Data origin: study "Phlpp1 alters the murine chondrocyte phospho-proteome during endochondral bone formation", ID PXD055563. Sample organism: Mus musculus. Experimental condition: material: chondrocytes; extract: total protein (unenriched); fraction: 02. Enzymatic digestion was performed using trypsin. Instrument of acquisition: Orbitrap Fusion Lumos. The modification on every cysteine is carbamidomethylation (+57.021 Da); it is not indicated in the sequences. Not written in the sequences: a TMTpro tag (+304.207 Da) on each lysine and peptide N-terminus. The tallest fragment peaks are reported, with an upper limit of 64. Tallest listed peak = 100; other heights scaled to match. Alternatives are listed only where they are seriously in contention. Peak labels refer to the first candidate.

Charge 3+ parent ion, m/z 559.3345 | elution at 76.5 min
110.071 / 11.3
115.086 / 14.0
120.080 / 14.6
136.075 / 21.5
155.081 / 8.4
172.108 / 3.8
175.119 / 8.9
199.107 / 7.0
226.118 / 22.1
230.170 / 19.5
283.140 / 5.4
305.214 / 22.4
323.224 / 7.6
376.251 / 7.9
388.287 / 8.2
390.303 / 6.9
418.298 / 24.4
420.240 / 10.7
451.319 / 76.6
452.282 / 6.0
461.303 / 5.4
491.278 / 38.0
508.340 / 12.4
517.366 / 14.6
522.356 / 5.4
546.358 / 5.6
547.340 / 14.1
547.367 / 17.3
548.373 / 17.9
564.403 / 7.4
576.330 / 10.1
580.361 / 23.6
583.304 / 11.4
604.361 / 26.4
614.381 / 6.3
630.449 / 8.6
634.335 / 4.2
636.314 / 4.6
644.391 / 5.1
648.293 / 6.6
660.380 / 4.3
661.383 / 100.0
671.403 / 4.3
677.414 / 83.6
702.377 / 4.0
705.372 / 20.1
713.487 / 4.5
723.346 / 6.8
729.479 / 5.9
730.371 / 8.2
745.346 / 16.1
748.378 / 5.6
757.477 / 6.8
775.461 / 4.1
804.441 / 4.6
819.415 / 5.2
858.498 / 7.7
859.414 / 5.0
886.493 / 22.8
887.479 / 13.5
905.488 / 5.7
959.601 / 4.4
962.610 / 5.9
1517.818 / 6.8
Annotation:
451.319 y1
580.361 y2
677.414 y3
376.251 b1
491.278 b2
604.361 b3
661.383 b4
886.493 b6
858.498 a6
155.081 internal GP
226.118 internal PQ
283.140 internal GPQ
305.214 cleaved tag
Peptide call: ADLGPQLPEK
Confidence: 0.99
Elemental formula: C63[13C]14H128N14[15N]4O22; Mass error: +0.9 ppm; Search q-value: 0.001; Protein match: Lysine-rich nucleolar protein 1 (Knop1, Q9Z2Q2); Location: 8-17; Species: Mus musculus; Observed mass: 1674.982 Da; Order not fixed by the main ion series: P5-Q6